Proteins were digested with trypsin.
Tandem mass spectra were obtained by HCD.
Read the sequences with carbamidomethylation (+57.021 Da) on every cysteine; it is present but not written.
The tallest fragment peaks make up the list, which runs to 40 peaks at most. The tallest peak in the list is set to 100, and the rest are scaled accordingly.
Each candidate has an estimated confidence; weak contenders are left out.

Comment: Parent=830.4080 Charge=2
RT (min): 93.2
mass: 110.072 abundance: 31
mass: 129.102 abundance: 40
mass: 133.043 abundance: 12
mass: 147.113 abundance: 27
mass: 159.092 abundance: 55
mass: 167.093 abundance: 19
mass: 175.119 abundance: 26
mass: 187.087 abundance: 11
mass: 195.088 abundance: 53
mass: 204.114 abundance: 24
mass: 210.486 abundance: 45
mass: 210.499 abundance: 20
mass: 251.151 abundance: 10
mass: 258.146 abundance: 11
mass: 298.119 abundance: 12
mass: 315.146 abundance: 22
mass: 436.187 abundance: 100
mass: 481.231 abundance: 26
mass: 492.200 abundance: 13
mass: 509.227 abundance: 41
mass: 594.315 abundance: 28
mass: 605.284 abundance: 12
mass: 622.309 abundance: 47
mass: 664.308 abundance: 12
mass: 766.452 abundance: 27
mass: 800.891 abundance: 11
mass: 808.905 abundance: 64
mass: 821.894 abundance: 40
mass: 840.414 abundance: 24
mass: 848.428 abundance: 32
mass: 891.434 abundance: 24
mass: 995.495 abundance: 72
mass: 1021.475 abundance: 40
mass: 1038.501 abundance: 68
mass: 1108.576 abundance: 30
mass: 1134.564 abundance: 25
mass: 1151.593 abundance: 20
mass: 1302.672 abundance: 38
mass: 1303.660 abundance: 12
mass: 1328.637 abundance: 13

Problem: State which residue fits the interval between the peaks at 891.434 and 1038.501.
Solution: The step is 147.067; phenylalanine (F) has residue mass 147.068 and matches it.

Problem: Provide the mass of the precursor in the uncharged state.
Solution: (m/z − 1.00728) × 2 = 1658.801 Da.

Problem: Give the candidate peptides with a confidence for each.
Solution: WQGHIFALN(+0.98)RCEK
Confidence in the match: 0.95

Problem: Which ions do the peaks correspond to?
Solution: 436.187 [y3]; 1038.501 [y8]; 159.092 [imm(W)]; 195.088 [internal GH]; 622.309 [b5]; 509.227 [b4]; 129.102 [y1-H2O]; 821.894 [precursor-NH3(2+)]; 1021.475 [y8-NH3]; 110.072 [imm(H)]; 594.315 [a5]; 147.113 [y1]; 481.231 [a4]; 1134.564 [y9-NH3]; 891.434 [y7]; 840.414 [b7]; 315.146 [b2]; 1151.593 [y9]; 167.093 [internal GH-CO]; 1328.637 [y11-NH3]; 492.200 [b4-NH3]; 605.284 [b5-NH3]; 133.043 [imm(C(cam))]; 298.119 [b2-NH3]; 258.146 [y2-H2O]; 251.151 [internal HI]

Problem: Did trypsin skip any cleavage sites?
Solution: Missed after R10; count 1.

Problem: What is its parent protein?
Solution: Repetin (RPTN, Q6XPR3), residues 221 to 233.

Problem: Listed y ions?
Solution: y1, y3, y7, y8 and y9.

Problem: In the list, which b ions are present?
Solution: b2, b4, b5 and b7.